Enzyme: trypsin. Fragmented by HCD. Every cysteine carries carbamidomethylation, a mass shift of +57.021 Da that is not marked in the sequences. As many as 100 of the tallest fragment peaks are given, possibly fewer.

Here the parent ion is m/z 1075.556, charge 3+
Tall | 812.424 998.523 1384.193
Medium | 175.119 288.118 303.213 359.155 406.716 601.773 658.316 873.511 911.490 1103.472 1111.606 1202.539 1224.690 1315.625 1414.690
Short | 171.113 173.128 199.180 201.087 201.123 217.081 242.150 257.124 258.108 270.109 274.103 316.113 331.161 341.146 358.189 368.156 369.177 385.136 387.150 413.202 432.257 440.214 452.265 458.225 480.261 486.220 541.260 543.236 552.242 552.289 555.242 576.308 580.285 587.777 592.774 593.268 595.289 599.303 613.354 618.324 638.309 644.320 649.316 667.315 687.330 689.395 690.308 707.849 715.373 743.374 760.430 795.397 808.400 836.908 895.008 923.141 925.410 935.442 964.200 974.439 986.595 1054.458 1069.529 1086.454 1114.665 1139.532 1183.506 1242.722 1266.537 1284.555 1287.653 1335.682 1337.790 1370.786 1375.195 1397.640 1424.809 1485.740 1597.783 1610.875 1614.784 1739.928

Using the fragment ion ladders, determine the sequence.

In neutral form, the 3+ precursor at m/z 1075.556 has a mass of 3223.646 Da.

y series | from C-terminus | start H2O + H+ (19.018):
y1 175.119: +156.101 = R
y2 303.213: +128.094 = K
y3 432.257: +129.044 = E
y? 618.324: +186.067 = possibly W, or A + D, or E + G
y? 715.373: +97.049 = P
y? 812.424: +97.051 = P
y? 911.490: +99.066 = V
y? 998.523: +87.033 = S
y? 1111.606: +113.083 = L/I
y? 1224.690: +113.084 = L/I
y? 1337.790: +113.100 = L/I
y? 1424.809: +87.019 = S
y? 1610.875: +186.066 = possibly W, or A + D, or E + G
y? 1739.928: +129.053 = E
What is left from the last y ion to MH+: 1484.73 = residues left unassigned

From a start of one proton (1.007), the b ions read from the N-terminal end:
b2 201.123: +200.116 = possibly L/I + S, or T + V
b? 580.285: +379.162 = residues left unassigned
b? 667.315: +87.030 = S
b? 974.439: +307.124 = residues left unassigned
b? 1103.472: +129.033 = E
b? 1202.539: +99.067 = V
b? 1315.625: +113.086 = L/I
b? 1414.690: +99.065 = V
b? 1485.740: +71.050 = A
b? 1614.784: +129.044 = E

These steps get as far as (200.116 Da)(379.162 Da)S(307.124 Da)EVLVAE(186.066 Da)SLLLSVPP(186.067 Da)EKR, leaving the gaps open. Mass does not tell L from I, so L stands for either.

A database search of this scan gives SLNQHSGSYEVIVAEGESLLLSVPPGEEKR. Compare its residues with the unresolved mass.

- SL: calculated 200.116, observed 200.116
- NQH: calculated 379.160, observed 379.162
- GSY: calculated 307.117, observed 307.124
- GE: calculated 186.064, observed 186.066
- GE: calculated 186.064, observed 186.067
Total: 3223.636 Da calculated, 3223.646 Da from the precursor.

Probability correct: 99%
Interpreted peaks: VA internal = 171.11; a2+ = 173.13; y1+ = 175.12; AE internal = 201.09; b2+ = 201.12; ES internal = 217.08; AEG internal = 258.11; GES internal = 274.10; y2+ = 303.21; EGE internal = 316.11; y6++ = 358.19; AEGE internal = 387.15; y7++ = 406.72; y3+ = 432.26; PGEEK internal = 541.26; b10-H2O++ = 543.24; b10++ = 552.24; a5+ = 552.29; b5+ = 580.29; b11-H2O++ = 592.77; b11-NH3++ = 593.27; b11++ = 601.77; y5+ = 618.32; PPGEEK internal = 638.31; b12++ = 658.32; b6+ = 667.32; b13++ = 707.85; y6+ = 715.37; b14++ = 743.37; y7-NH3+ = 795.40; y7+ = 812.42; y8+ = 911.49; b18-H2O++ = 935.44; b9+ = 974.44; y9+ = 998.52; b10-NH3+ = 1086.45; b10+ = 1103.47; y10+ = 1111.61; b11+ = 1202.54; y11+ = 1224.69; b12+ = 1315.63; y12+ = 1337.79; b13+ = 1414.69; y13+ = 1424.81; b14+ = 1485.74; y15+ = 1610.88; b15+ = 1614.78; y16+ = 1739.93